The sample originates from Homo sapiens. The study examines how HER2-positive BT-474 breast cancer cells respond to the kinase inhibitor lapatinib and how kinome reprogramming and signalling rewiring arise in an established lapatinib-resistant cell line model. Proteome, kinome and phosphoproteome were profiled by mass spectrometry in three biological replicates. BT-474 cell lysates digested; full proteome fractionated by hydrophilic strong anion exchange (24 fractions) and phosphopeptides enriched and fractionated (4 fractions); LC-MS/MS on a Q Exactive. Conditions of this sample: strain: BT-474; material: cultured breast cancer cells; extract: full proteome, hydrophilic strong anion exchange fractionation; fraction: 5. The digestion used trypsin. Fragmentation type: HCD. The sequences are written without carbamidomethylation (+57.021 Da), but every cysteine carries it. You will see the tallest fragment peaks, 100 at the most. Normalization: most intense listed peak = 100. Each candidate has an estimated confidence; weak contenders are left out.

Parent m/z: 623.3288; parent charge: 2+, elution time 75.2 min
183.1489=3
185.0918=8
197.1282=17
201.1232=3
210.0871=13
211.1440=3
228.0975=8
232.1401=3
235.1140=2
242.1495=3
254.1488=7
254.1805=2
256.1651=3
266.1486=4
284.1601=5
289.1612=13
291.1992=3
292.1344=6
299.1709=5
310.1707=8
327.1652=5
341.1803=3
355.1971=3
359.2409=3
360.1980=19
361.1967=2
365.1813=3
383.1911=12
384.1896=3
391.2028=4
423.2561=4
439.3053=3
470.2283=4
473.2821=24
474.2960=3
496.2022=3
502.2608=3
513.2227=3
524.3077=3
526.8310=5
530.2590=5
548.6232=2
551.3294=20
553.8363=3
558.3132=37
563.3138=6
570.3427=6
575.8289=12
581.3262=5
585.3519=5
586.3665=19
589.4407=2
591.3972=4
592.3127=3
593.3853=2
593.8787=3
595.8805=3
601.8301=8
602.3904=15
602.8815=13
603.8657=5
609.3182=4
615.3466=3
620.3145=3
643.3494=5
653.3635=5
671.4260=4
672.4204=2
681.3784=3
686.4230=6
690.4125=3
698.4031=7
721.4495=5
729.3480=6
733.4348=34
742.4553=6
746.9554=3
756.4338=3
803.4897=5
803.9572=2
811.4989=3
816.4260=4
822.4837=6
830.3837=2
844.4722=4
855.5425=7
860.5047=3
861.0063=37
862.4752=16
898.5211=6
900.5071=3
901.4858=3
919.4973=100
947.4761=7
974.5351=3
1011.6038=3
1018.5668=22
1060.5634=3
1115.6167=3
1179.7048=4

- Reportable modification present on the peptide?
  Affirmative: carbamylation on the N-terminus.

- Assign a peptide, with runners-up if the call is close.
  [+43.0058]-SPVGEFLLAGGR
Posterior probability: 99%
Not ruled out: none found

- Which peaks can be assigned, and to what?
  232.1401 (y2 +GR) | 289.1612 (y3 +G) | 360.1980 (y4 +A) | 473.2821 (y5 +L) | 586.3665 (y6 +L) | 733.4348 (y7 +F) | 862.4752 (y8 +E) | 919.4973 (y9 +G) | 1018.5668 (y10 +V) | 1115.6167 (y11 +P) | 558.3132 (y11++) | 228.0975 (b2 +[+43.0058]-SP) | 327.1652 (b3 +V) | 384.1896 (b4 +G) | 844.4722 (y8-H2O) | 901.4858 (y9-H2O) | 210.0871 (b2-H2O) | 299.1709 (a3) | 197.1282 (internal-PV) | 242.1495 (internal-LAG) | 254.1488 (internal-PVG) | 383.1911 (internal-PVGE) | 530.2590 (internal-PVGEF)

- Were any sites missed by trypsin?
  Zero.

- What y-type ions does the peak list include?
  y2, y3, y4, y5, y6, y7, y8, y9, y10 and y11.

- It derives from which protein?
  Tuberin (TSC2, P49815), residues 1045 to 1056.

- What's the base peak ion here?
  The peak at m/z 919.4973 is y9: the last 9 residues (GEFLLAGGR), charge 1+.